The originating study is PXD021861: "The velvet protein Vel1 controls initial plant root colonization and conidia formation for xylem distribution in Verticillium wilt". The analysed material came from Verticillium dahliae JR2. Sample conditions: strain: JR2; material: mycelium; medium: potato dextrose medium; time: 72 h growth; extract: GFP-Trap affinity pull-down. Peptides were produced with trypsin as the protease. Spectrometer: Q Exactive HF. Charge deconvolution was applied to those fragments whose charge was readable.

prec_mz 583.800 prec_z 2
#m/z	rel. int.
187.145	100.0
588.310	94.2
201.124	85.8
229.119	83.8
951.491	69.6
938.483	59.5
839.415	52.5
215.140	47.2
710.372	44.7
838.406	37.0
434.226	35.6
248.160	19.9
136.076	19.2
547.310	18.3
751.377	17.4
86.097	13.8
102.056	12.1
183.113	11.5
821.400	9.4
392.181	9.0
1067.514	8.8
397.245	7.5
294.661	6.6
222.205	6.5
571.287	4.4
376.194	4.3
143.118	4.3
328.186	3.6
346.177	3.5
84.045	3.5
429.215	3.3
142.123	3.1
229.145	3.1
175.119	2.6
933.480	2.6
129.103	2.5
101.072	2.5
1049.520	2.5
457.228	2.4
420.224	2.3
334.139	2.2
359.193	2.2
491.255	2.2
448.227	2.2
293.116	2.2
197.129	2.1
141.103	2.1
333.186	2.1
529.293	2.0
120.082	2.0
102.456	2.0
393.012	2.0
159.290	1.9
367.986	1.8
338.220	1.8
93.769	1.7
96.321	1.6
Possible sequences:
  VEVEYLGETK - 0.99
PTMs: none | Chemical formula: C52H83N11O19 | Share of listed intensity explained: 52% | Backbone bonds with an ion: 7 of 9 | Observed mass: 1165.585 Da | Residues whose order the peaks leave open: G7-E8, T9-K10
Annotated peaks: E-H2O immonium (84.045), L/I immonium (86.097), E immonium (102.056), y1-H2O (129.103), Y immonium (136.076), a2 (201.124), b2 (229.119), y2 (248.160), int. EY (293.116), b3 (328.186), y3-H2O (359.193), int. VEY (392.181), y4 (434.226), b4 (457.228), y5-H2O (529.293), y5 (547.310), y6 (710.372), y7-H2O (821.400), y7 (839.415), y8 (938.483), y9-H2O (1049.520), y9 (1067.514)